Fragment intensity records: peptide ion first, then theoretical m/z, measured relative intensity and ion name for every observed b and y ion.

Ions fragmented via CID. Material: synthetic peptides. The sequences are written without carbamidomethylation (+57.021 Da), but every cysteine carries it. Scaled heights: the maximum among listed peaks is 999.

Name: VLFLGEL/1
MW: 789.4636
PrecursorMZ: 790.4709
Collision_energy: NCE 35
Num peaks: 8
261.145 40 y2
318.166 40 y3
360.228 180 b3
431.250 140 y4
473.312 150 b4
530.334 150 b5
578.318 320 y5
659.376 999 b6

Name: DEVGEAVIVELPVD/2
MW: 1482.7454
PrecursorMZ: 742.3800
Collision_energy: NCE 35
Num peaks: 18
245.077 18 b2
330.166 333 y3
344.145 37 b3
443.250 259 y4
530.209 93 b5
572.293 278 y5
601.246 93 b6
671.361 999 y6
700.315 592 b7
784.445 500 y7
813.399 851 b8
883.513 93 y8
912.467 481 b9
954.551 130 y9
1041.510 259 b10
1140.615 37 y11
1154.594 259 b11
1239.683 37 y12

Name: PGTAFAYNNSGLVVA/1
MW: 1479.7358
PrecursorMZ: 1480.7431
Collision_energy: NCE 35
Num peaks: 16
474.235 10 b5
545.272 30 b6
708.335 100 b7
773.415 20 y8
822.378 90 b8
936.479 120 y9
1007.516 30 y10
1023.453 70 b10
1080.474 30 b11
1154.584 20 y11
1193.559 240 b12
1225.621 20 y12
1292.627 769 b13
1326.669 20 y13
1383.690 10 y14
1391.695 999 b14

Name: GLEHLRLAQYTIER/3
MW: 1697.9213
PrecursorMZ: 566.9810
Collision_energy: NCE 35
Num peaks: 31
171.113 40 b2
175.119 60 y1
259.650 30 y4²⁺
300.155 20 b3
304.162 40 y2
341.182 30 y5²⁺
353.703 120 b6²⁺
410.245 120 b7²⁺
417.246 140 y3
437.214 140 b4
445.764 330 b8²⁺
497.272 20 y8²⁺
509.793 549 b9²⁺
518.293 330 y4
550.298 140 b5
575.322 280 y9²⁺
591.325 190 b10²⁺
631.864 709 y10²⁺
641.849 120 b11²⁺
681.357 430 y5
698.391 20 b12²⁺
700.394 999 y11²⁺
706.399 40 b6
762.912 120 b13²⁺
764.915 989 y12²⁺
809.415 250 y6
819.484 30 b7
880.452 90 y7
890.521 60 b8
993.536 30 y8
1018.579 30 b9

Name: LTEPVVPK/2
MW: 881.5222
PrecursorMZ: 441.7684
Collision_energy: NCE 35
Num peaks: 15
147.113 91 y1
215.139 363 b2
221.655 18 y4²⁺
244.166 345 y2
270.181 54 y5²⁺
334.703 545 y6²⁺
343.234 236 y3
344.182 145 b3
385.226 327 y7²⁺
539.355 890 y5
540.303 472 b5
639.371 291 b6
668.398 999 y6
736.424 91 b7
769.445 200 y7

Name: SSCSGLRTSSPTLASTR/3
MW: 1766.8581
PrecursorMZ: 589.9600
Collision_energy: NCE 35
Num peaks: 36
175.071 60 b2
274.164 10 y5²⁺
276.167 30 y2
335.102 40 b3
363.199 220 y3
373.214 999 y7²⁺
374.674 130 b7²⁺
416.730 200 y8²⁺
422.134 50 b4
425.198 70 b8²⁺
434.236 609 y4
460.246 50 y9²⁺
468.714 280 b9²⁺
479.155 30 b5
510.770 60 y10²⁺
512.230 280 b10²⁺
547.320 330 y5
560.756 120 b11²⁺
611.280 120 b12²⁺
645.362 200 y12²⁺
648.367 160 y6
667.822 280 b13²⁺
673.873 490 y13²⁺
703.341 90 b14²⁺
717.389 809 y14²⁺
745.420 759 y7
746.857 260 b15²⁺
748.341 60 b7
797.404 689 y15²⁺
832.452 310 y8
840.920 30 y16²⁺
849.388 60 b8
919.484 70 y9
936.420 100 b9
1020.532 40 y10
1023.452 430 b10

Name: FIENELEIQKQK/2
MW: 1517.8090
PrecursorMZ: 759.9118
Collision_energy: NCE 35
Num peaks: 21
261.160 30 b2
275.171 10 y2
390.202 30 b3
403.266 30 y3
504.245 10 b4
531.325 60 y4
565.314 60 y9²⁺
629.836 999 y10²⁺
633.288 50 b5
644.409 100 y5
686.859 50 b11²⁺
746.372 10 b6
773.452 60 y6
875.415 30 b7
886.536 100 y7
988.499 30 b8
1015.578 40 y8
1116.557 20 b9
1129.621 80 y9
1258.664 70 y10
1372.711 30 b11

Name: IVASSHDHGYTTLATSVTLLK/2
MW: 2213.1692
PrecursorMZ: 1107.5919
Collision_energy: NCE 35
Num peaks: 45
373.281 45 y3
474.329 164 y4
573.397 30 y5
574.350 30 y11²⁺
595.320 89 b6
635.297 60 b12²⁺
655.882 30 y12²⁺
660.429 134 y6
691.839 209 b13²⁺
710.347 656 b7
727.357 209 b14²⁺
752.922 15 y14²⁺
761.477 224 y7
777.881 134 b15²⁺
810.436 30 y15²⁺
821.397 45 b16²⁺
832.514 298 y8
847.406 343 b8
870.931 75 b17²⁺
878.965 268 y16²⁺
904.427 75 b9
921.455 313 b18²⁺
922.481 104 y17²⁺
945.598 179 y9
965.997 328 y18²⁺
977.997 477 b19²⁺
1001.516 447 y19²⁺
1034.539 641 b20²⁺
1046.646 134 y10
1051.050 89 y20²⁺
1067.490 283 b10
1147.693 253 y11
1168.538 60 b11
1269.586 45 b12
1310.757 179 y12
1367.778 716 y13
1382.670 239 b13
1453.707 283 b14
1504.837 999 y14
1554.755 75 b15
1619.864 343 y15
1641.787 15 b16
1740.855 104 b17
1756.923 30 y16
1954.987 30 b19

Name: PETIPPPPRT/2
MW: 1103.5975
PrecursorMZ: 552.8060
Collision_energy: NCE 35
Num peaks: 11
227.103 40 b2
328.150 100 b3
332.692 30 y6²⁺
441.234 330 b4
470.272 20 y4
493.277 40 b9²⁺
538.287 30 b5
567.325 50 y5
664.378 999 y6
777.462 20 y7
878.509 50 y8

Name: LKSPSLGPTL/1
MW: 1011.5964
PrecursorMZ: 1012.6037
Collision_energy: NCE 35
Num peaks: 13
330.202 70 y3
387.224 80 y4
426.271 20 b4
500.308 100 y5
513.303 50 b5
587.340 60 y6
626.387 190 b6
683.409 170 b7
684.393 999 y7
771.425 490 y8
780.461 10 b8
881.509 170 b9
899.520 160 y9

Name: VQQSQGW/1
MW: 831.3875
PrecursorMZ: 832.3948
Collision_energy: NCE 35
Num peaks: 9
262.119 20 y2
356.193 230 b3
390.177 80 y3
443.225 190 b4
477.209 150 y4
571.283 999 b5
605.268 759 y5
628.305 729 b6
733.326 70 y6

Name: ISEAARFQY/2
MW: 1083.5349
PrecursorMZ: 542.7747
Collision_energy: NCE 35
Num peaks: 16
182.081 182 y1
201.123 242 b2
310.140 61 y2
401.203 212 b4
452.238 999 b8²⁺
457.208 333 y3
472.240 272 b5
486.233 121 y8²⁺
613.309 424 y4
628.341 272 b6
684.346 575 y5
755.383 454 y6
775.410 121 b7
884.426 545 y7
903.468 333 b8
971.458 61 y8

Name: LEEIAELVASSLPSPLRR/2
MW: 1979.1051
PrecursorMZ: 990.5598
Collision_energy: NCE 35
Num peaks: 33
372.177 70 b3
444.304 20 y3
485.261 60 b4
506.799 30 y9²⁺
541.357 50 y4
542.317 40 y10²⁺
556.298 50 b5
591.851 50 y11²⁺
648.393 410 y12²⁺
685.340 140 b6
712.915 80 y13²⁺
725.442 140 y6
748.433 110 y14²⁺
798.424 110 b7
804.975 589 y15²⁺
838.526 110 y7
869.497 999 y16²⁺
897.493 160 b8
903.504 90 b17²⁺
925.558 260 y8
934.018 180 y17²⁺
968.530 240 b9
1012.590 60 y9
1055.562 140 b10
1083.627 110 y10
1142.594 20 b11
1182.695 60 y11
1255.678 20 b12
1295.779 50 y12
1424.822 10 y13
1495.859 50 y14
1737.986 40 y16
1806.001 280 b17